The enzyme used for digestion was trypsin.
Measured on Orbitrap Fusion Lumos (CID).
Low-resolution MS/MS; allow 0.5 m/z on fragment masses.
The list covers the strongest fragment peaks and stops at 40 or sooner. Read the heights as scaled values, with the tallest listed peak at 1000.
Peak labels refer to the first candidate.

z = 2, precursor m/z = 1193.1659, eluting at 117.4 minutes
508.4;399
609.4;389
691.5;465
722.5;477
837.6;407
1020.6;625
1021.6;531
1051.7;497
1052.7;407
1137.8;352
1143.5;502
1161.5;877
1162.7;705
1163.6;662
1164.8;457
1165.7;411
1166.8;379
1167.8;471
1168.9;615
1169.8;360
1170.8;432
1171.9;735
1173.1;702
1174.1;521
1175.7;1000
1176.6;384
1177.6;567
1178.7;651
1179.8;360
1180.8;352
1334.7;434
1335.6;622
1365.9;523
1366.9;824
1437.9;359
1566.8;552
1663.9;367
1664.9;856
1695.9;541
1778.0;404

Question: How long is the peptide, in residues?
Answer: It contains 16 residues.

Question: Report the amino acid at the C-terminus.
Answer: Lysine, written K.

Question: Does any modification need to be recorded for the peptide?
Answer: Yes. Reportable: a TMTpro tag on the N-terminus and a TMTpro tag on K16.

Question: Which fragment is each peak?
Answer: 1020.6 b7 | 1365.9 y9 | 1051.7 y7 | 722.5 y4 | 691.5 b4 | 1334.7 b9 | 837.6 y5 | 1052.7 y7 iso1 | 508.4 y2 | 609.4 y3 | 1663.9 b12 | 1179.8 y8

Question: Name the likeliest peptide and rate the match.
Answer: (tmtpro)-LASDESLWQTLDLTGK(tmtpro)
ID confidence: 90%

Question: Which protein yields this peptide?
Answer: S-phase kinase-associated protein 2 (SKP2, Q13309), residues 130 to 145.